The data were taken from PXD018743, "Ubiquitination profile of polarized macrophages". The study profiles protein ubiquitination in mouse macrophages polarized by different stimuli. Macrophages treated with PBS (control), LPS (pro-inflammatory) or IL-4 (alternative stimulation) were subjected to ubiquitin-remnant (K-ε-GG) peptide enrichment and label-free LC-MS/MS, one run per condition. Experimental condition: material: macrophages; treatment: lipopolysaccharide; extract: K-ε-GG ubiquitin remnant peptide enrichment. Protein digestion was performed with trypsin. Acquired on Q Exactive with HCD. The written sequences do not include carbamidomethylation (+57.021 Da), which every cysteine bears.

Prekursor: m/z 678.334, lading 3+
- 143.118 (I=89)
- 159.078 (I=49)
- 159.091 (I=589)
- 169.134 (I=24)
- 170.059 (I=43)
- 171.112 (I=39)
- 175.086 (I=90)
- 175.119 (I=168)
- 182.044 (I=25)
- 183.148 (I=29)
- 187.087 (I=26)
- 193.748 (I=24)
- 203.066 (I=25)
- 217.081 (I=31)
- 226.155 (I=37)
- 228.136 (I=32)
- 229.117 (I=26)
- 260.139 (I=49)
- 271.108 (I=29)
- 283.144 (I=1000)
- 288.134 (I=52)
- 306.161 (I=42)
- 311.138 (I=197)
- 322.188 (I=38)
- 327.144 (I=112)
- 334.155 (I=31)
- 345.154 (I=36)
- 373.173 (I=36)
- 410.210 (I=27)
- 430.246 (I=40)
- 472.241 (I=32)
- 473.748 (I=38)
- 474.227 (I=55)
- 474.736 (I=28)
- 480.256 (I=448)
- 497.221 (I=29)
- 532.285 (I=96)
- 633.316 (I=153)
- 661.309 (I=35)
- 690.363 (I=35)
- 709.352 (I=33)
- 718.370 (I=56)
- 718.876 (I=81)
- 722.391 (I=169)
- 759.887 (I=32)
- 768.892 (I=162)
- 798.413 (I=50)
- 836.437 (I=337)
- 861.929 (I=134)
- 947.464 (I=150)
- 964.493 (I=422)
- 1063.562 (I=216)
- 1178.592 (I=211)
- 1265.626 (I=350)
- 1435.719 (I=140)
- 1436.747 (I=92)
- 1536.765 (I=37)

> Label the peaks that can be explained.
mz,ion
175.119,y(1) +R
322.188,y(2) +F
480.256,y(4) +GT
722.391,y(5) +K(gg)
836.437,y(6) +N
964.493,y(7) +Q
1063.562,y(8) +V
532.285,y(8)++
1178.592,y(9) +D
1265.626,y(10) +S
633.316,y(10)++
1435.719,y(12) +GL
718.370,y(12)++
1536.765,y(13) +T
768.892,y(13)++
861.929,y(14)++ +W
311.138,b(2) +YF
497.221,b(3) +W
410.210,y(6)-NH3++
947.464,y(7)-NH3
473.748,y(7)-H2O++
759.887,y(13)-H2O++
283.144,a(2)
143.118,int(GL-CO)
159.078,int(TG)
171.112,int(GL)
203.066,int(SD)
228.136,int(VQ)
260.139,int(WT-CO)
288.134,int(WT)
306.161,int(FW-CO)
327.144,int(WTG-H2O)
334.155,int(FW)
345.154,int(WTG)
373.173,int(GLSD)
159.091,imm. W
718.876,y(12)++ isotope

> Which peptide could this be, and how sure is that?
YFWTGLSDVQNK(gg)GTFR (near certain)

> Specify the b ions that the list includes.
b2 and b3.

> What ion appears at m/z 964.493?
The identity of the m/z 964.493 peak is y(7): the last 7 residues (QNKGTFR), charge 1+.